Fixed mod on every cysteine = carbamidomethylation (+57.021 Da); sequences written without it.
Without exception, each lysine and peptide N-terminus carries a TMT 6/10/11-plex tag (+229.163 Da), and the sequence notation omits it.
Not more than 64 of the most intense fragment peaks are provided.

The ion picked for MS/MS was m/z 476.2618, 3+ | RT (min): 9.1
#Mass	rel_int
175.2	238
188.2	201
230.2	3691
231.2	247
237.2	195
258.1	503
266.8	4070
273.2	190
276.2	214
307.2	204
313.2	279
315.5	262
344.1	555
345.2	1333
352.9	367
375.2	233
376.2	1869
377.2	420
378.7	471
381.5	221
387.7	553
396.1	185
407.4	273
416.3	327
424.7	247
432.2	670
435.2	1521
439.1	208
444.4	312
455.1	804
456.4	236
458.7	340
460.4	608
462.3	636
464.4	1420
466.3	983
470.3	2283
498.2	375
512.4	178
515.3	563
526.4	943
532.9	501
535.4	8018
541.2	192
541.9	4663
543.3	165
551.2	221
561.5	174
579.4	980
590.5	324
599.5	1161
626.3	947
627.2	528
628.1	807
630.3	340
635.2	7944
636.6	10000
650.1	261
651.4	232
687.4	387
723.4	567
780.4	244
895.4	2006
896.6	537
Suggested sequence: DSFGSGDRK
Estimated confidence: high
Molecular formula: C55[13C]8H101N15[15N]2O20; Monoisotopic mass: 1425.7618 Da; Error: +1.2 ppm; Share of listed intensity explained: 31%; Cleavages seen: 7 of 8; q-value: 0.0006; Precursor neutral mass: 1425.764 Da
Peak annotations: y1 376.2, y2^2+ 266.8, y4^2+ 352.9, y6^2+ 424.7, y8^2+ 541.9, b1 345.2, b2 432.2, b3 579.4, b5 723.4, b6 780.4, b7 895.4, b8^2+ 526.4, y2-NH3 515.3, y3-NH3 630.3, p-H2O^3+ 470.3, y1 iso1 377.2

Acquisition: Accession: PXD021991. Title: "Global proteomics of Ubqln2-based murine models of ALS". Organisms in this study: Homo sapiens and Mus musculus. Recorded for this sample: material: hippocampus; tmt channels: Ubqln2 knockout and wild type littermates mixed; method: TMT10-plex SPS-MS3, Orbitrap Fusion; fraction: 2. Digestion protease: trypsin. Tandem mass spectra were obtained by CID. Expect fragment mass errors of up to 0.5 m/z.